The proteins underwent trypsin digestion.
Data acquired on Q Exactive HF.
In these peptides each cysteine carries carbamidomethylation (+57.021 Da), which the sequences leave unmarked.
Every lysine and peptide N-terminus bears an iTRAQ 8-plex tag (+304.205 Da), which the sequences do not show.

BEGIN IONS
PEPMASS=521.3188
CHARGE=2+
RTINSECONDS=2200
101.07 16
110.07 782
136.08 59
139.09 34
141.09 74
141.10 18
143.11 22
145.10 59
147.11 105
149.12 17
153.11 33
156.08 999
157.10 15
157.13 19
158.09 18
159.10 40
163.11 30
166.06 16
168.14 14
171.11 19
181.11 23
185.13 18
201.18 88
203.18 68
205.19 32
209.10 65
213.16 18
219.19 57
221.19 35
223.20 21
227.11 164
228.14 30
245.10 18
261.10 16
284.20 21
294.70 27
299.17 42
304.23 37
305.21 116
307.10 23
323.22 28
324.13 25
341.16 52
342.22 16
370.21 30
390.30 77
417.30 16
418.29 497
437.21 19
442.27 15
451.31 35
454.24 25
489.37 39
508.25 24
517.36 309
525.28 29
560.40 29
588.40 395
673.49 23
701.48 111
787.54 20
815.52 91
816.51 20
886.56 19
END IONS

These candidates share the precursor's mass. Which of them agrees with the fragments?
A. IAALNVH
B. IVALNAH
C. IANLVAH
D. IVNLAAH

Candidate B.

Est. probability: 0.99
Fragment matches: 156.08: y1; 110.07: H immonium; 418.29: b1; 588.40: b3; 517.36: b2; 227.11: y2; 701.48: b4; 815.52: b5; 390.30: a1; 209.10: y2-H2O; 341.16: y3; 299.17: int ALN; 489.37: a2; 525.28: y5; 560.40: a3; 454.24: y4; 324.13: y3-NH3; 508.25: y5-NH3; 673.49: a4; 284.20: int VAL; 787.54: a5; 437.21: y4-NH3; 171.11: int VA; 886.56: b6; 157.13: int AL-CO; 185.13: int AL